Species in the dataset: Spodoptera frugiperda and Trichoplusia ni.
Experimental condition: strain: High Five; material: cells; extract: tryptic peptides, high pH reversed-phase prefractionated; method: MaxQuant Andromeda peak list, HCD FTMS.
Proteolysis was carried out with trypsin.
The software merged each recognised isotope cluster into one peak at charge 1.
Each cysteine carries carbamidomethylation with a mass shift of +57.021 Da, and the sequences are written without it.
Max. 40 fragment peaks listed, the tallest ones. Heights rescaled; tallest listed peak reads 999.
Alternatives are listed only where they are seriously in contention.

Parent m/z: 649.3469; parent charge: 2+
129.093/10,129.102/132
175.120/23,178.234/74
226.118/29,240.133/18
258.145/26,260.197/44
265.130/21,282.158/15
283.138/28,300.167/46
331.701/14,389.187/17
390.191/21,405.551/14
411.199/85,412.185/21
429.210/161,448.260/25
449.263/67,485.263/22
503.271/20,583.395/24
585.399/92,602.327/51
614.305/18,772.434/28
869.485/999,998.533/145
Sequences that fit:
1. GNKEPGIAQVER, 90%
Mods: none
Theoretical neutral mass: 1296.6786 Da
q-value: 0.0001
Measured neutral mass: 1296.679 Da
Interpreted peaks: y8 = 869.485; b4 = 429.210; y9 = 998.533; b4-H2O = 411.199; y5 = 602.327; b3 = 300.167; y7 = 772.434; b3-NH3 = 283.138; internal KE = 258.145; y1 = 175.120; b4-NH3 = 412.185; internal KE-H2O = 240.133; b3-H2O = 282.158